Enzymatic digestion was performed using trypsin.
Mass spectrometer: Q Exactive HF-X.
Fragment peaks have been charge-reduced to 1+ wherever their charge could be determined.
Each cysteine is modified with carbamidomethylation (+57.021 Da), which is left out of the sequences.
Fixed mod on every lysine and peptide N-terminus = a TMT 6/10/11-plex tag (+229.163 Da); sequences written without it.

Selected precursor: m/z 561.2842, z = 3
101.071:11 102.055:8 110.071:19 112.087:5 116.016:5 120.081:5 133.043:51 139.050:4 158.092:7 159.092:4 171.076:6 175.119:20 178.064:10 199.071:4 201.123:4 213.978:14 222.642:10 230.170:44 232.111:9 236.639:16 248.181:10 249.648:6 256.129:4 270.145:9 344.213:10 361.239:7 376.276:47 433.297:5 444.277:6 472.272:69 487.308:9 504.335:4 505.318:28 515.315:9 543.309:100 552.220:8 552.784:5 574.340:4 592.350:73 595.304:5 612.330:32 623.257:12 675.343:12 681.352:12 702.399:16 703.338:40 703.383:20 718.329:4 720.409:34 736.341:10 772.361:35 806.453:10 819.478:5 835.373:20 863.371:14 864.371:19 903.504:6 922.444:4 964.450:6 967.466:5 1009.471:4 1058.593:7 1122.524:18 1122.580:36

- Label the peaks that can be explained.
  [(101.071, "Imm-Q"), (102.055, "Imm-E"), (133.043, "Imm-C(cam)"), (230.170, "cleaved tag"), (344.213, "b1"), (376.276, "y1"), (444.277, "a2"), (472.272, "b2"), (487.308, "y2-H2O"), (505.318, "y2"), (515.315, "a3"), (543.309, "b3"), (574.340, "y3-H2O"), (592.350, "y3"), (675.343, "a4"), (702.399, "y4-H2O"), (703.338, "b4"), (703.383, "y4-NH3"), (720.409, "y4"), (819.478, "y5"), (835.373, "a5"), (863.371, "b5")]

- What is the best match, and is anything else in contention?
  1. NQACCVQSEK [near certain]

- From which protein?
  GDH/6PGL endoplasmic bifunctional protein (H6PD, O95479), residues 375 to 384.

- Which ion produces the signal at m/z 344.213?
  m/z 344.213 represents b1, namely the first residue (N), charge 1+.

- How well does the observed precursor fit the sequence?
  Calculated m/z: 561.2849; error: -1.3 ppm.